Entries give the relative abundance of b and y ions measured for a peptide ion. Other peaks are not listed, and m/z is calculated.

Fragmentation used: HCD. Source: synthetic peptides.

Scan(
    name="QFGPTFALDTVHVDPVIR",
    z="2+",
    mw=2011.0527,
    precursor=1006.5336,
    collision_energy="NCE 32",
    peaks=[(175.119, 10.00, "y1"), (276.134, 2.00, "b2"), (288.203, 2.00, "y2"), (333.156, 2.00, "b3"), (484.324, 100.00, "y4"), (599.351, 12.00, "y5"), (698.420, 8.00, "y6"), (741.409, 2.00, "y13++"), (791.933, 2.00, "y14++"), (835.478, 25.00, "y7"), (840.459, 7.00, "y15++"), (868.970, 15.00, "y16++"), (934.547, 8.00, "y8"), (1035.595, 18.01, "y9"), (1150.621, 22.00, "y10"), (1263.706, 20.00, "y11"), (1314.648, 2.00, "b12"), (1334.743, 24.00, "y12"), (1481.811, 8.00, "y13"), (1736.933, 3.00, "y16")]
)

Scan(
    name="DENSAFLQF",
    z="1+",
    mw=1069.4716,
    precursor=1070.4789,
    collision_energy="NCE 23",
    peaks=[(245.077, 2.00, "b2"), (294.145, 18.01, "y2"), (359.120, 4.00, "b3"), (407.229, 14.00, "y3"), (446.152, 6.00, "b4"), (517.189, 35.01, "b5"), (554.297, 35.01, "y4"), (625.334, 9.00, "y5"), (664.257, 91.02, "b6"), (712.366, 6.00, "y6"), (777.341, 100.00, "b7"), (826.409, 6.00, "y7"), (905.400, 66.99, "b8")]
)

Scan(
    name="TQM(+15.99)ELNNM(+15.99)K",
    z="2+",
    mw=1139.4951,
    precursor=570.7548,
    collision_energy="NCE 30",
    peaks=[(147.113, 15.00, "y1"), (230.114, 100.00, "b2"), (294.148, 11.00, "y2"), (377.149, 10.00, "b3"), (408.191, 18.01, "y3"), (456.202, 8.00, "y7++"), (506.192, 12.00, "b4"), (520.231, 11.00, "y8++"), (522.234, 37.01, "y4"), (619.276, 4.00, "b5"), (635.318, 31.01, "y5"), (764.361, 38.99, "y6"), (911.396, 99.02, "y7")]
)

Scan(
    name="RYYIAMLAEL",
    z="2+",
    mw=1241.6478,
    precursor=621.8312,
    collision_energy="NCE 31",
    peaks=[(132.102, 16.00, "y1"), (261.145, 10.00, "y2"), (332.182, 6.00, "y3"), (334.182, 4.00, "b5++"), (399.702, 13.00, "b6++"), (445.266, 3.00, "y4"), (456.244, 20.00, "b7++"), (483.235, 2.00, "b3"), (491.763, 5.00, "b8++"), (596.319, 7.00, "b4"), (667.356, 40.99, "b5"), (798.397, 100.00, "b6"), (911.481, 58.01, "b7"), (982.518, 62.99, "b8"), (1111.560, 22.00, "b9")]
)

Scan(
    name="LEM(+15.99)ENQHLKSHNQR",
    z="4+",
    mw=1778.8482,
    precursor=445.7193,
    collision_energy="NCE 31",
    peaks=[(175.119, 73.10, "y1"), (243.134, 50.00, "b2"), (277.643, 15.38, "y4++"), (321.159, 30.76, "y5++"), (385.207, 42.31, "y6++"), (417.220, 84.62, "y3"), (421.222, 30.76, "y10+++"), (441.749, 50.00, "y7++"), (464.236, 92.29, "y11+++"), (510.278, 73.10, "y8++"), (513.248, 50.00, "y12+++"), (554.279, 46.14, "y4"), (556.262, 11.54, "y13+++"), (574.308, 15.38, "y9++"), (631.329, 57.71, "y10++"), (641.311, 100.00, "y5"), (695.850, 69.24, "y11++"), (769.406, 46.14, "y6"), (882.490, 11.54, "y7")]
)

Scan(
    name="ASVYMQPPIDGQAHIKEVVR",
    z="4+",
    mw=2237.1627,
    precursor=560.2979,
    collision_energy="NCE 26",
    peaks=[(159.076, 8.00, "b2"), (175.119, 2.00, "y1"), (258.145, 3.00, "b3"), (421.208, 7.00, "b4"), (440.772, 2.00, "y7++"), (487.944, 7.00, "y13+++"), (520.295, 100.00, "y14+++"), (552.249, 8.00, "b5"), (568.830, 12.00, "y10++"), (606.661, 2.00, "y16+++"), (626.344, 36.01, "y11++"), (630.393, 3.00, "y5"), (655.668, 2.00, "b18+++"), (661.016, 2.00, "y17+++"), (680.307, 8.00, "b6"), (682.886, 13.00, "y12++"), (731.412, 49.00, "y13++"), (743.477, 2.00, "y6"), (777.360, 3.00, "b7"), (779.939, 85.01, "y14++"), (843.968, 3.00, "y15++"), (880.536, 2.00, "y7"), (909.488, 2.00, "y16++")]
)

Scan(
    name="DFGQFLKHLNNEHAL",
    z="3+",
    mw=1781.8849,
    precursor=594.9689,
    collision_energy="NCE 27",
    peaks=[(132.102, 17.00, "y1"), (203.139, 11.00, "y2"), (263.103, 24.00, "b2"), (320.124, 6.00, "b3"), (340.198, 6.00, "y3"), (405.709, 2.00, "y7++"), (448.183, 5.00, "b4"), (474.238, 7.00, "y8++"), (487.248, 4.00, "b8++"), (538.286, 9.00, "y9++"), (543.790, 4.00, "b9++"), (583.283, 8.00, "y5"), (594.828, 42.99, "y10++"), (668.362, 37.01, "y11++"), (697.326, 11.00, "y6"), (722.354, 14.00, "b12++"), (732.391, 8.00, "y12++"), (760.902, 100.00, "y13++"), (790.884, 17.00, "b13++"), (810.410, 6.00, "y7"), (826.402, 6.00, "b14++"), (947.469, 6.00, "y8")]
)

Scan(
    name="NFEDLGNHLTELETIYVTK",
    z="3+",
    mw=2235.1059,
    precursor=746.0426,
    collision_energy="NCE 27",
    peaks=[(147.113, 4.00, "y1"), (248.160, 17.00, "y2"), (262.119, 38.99, "b2"), (347.229, 7.00, "y3"), (391.161, 15.00, "b3"), (464.201, 2.00, "b8++"), (483.779, 1.00, "y8++"), (506.188, 8.00, "b4"), (510.292, 15.00, "y4"), (619.272, 3.00, "b5"), (623.376, 7.00, "y5"), (635.789, 3.00, "b11++"), (723.896, 7.00, "y12++"), (724.424, 22.00, "y6"), (780.917, 6.00, "y13++"), (807.376, 1.00, "b14++"), (809.428, 25.00, "y14++"), (853.467, 20.00, "y7"), (865.970, 23.00, "y15++"), (923.483, 56.98, "y16++"), (927.396, 2.00, "b8"), (966.551, 9.00, "y8"), (988.005, 100.00, "y17++"), (1061.539, 9.00, "y18++"), (1095.593, 9.00, "y9"), (1196.641, 18.99, "y10"), (1270.570, 4.00, "b11"), (1309.725, 6.00, "y11"), (1446.784, 2.00, "y12")]
)

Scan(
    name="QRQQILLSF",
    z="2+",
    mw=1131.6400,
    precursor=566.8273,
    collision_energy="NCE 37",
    peaks=[(166.086, 79.98, "y1"), (253.118, 81.98, "y2"), (271.146, 30.00, "b4++"), (285.167, 9.00, "b2"), (327.688, 18.01, "b5++"), (366.202, 2.00, "y3"), (384.230, 4.00, "b6++"), (413.226, 10.00, "b3"), (541.284, 74.02, "b4"), (654.368, 91.02, "b5"), (767.452, 100.00, "b6"), (880.536, 33.01, "b7"), (967.568, 6.00, "b8")]
)

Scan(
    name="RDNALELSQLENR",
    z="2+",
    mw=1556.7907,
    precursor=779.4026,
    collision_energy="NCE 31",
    peaks=[(175.119, 33.33, "y1"), (272.135, 66.65, "b2"), (289.162, 100.00, "y2"), (699.342, 33.33, "b6"), (1269.643, 66.65, "b11")]
)

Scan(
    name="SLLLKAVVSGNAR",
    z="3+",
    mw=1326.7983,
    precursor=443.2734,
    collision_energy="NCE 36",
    peaks=[(175.119, 26.00, "y1"), (201.123, 33.01, "b2"), (246.156, 6.00, "y2"), (314.207, 16.00, "b3"), (360.199, 6.00, "y3"), (417.220, 31.01, "y4"), (427.292, 6.00, "b4"), (451.264, 6.00, "y9++"), (504.252, 100.00, "y5"), (555.386, 1.00, "b5"), (603.321, 46.00, "y6"), (626.424, 20.00, "b6"), (702.389, 35.01, "y7"), (725.492, 9.00, "b7"), (773.426, 62.01, "y8"), (901.521, 15.00, "y9"), (1014.605, 2.00, "y10")]
)

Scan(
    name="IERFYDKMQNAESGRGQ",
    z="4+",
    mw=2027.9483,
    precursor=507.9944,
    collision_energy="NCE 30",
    peaks=[(147.076, 13.00, "y1"), (204.098, 3.00, "y2"), (243.134, 3.00, "b2"), (252.630, 6.00, "y5++"), (360.199, 1.00, "y3"), (399.235, 4.00, "b3"), (412.701, 3.00, "b6++"), (417.220, 21.00, "y4"), (442.548, 4.00, "b10+++"), (466.227, 2.00, "b11+++"), (476.748, 2.00, "b7++"), (504.252, 100.00, "y5"), (542.268, 2.00, "b8++"), (546.303, 3.00, "b4"), (596.281, 3.00, "y15+++"), (606.298, 10.00, "b9++"), (633.295, 47.00, "y6"), (639.295, 8.00, "y16+++"), (663.319, 13.00, "b10++"), (698.838, 8.00, "b11++"), (704.332, 5.00, "y7"), (709.367, 5.00, "b5"), (818.375, 2.00, "y8"), (824.394, 10.00, "b6"), (952.489, 2.00, "b7")]
)